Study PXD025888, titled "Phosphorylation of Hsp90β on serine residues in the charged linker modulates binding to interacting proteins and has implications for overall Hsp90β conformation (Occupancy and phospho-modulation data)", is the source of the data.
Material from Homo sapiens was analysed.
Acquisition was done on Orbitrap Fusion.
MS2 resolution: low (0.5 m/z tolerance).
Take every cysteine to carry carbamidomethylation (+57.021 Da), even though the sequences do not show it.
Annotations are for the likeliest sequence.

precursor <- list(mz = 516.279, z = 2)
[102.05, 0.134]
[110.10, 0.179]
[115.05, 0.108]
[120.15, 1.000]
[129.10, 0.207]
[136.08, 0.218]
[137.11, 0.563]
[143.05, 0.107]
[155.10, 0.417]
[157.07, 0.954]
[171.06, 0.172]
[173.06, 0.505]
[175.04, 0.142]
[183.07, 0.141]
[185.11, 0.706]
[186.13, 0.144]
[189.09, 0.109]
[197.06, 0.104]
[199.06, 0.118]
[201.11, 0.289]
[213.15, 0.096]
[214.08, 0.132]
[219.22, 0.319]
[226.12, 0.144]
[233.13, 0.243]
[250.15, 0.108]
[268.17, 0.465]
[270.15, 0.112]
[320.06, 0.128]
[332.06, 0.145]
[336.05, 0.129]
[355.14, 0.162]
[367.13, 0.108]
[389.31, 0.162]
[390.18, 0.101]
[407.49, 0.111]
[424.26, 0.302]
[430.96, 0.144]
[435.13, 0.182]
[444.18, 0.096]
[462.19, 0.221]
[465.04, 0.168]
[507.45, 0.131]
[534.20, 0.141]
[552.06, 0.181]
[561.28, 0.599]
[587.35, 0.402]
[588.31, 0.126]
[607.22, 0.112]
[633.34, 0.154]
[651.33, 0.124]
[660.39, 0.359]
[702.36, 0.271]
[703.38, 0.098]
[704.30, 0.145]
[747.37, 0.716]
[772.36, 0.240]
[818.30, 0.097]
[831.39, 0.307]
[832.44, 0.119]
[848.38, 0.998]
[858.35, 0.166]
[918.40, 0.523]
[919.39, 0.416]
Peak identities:
155.10  y1+ +K[Label:13C(6)15N(2)]
268.17  y2+ +L
367.13  y3+ +V
424.26  y4+ +G
587.35  y5+ +Y
702.36  y6+ +D
831.39  y7+ +E
918.40  y8+ +S
201.11  b2+ +LS
137.11  y1-H2O+
250.15  y2-H2O+
183.07  b2-H2O+
173.06  a2+
507.45  precursor-H2O++
136.08  immonium Y
588.31  y5+ isotope
703.38  y6+ isotope
832.44  y7+ isotope
Call: LSEDYGVLK[Label:13C(6)15N(2)], 99%
Modifications: a heavy SILAC label on K9; Elemental formula: C40[13C]6H74N8[15N]2O16; Matched intensity: 31%; Organism: Homo sapiens; Observed mass: 1030.543 Da; Order not fixed by the main ion series: none